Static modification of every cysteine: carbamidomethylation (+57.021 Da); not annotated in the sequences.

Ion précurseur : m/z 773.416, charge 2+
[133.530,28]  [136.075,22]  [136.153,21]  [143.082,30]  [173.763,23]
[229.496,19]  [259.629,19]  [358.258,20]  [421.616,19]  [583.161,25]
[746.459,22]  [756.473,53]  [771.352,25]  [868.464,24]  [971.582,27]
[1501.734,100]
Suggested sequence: AAETSDSKGAVVVGVR (prob. 60%)
Neutral mass: 1544.817 Da
Fragment ions: 143.082 [b2] | 756.473 [y8] | 971.582 [y10]

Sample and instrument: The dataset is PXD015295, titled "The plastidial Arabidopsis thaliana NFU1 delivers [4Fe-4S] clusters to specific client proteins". Species sampled: Arabidopsis thaliana. Experimental condition: material: seedlings; time: 14 days; extract: anti-GFP co-immunoprecipitate. The digestion used trypsin. The peptides were measured on Q Exactive. Where isotope peaks gave a fragment's charge, it was converted to its singly charged m/z.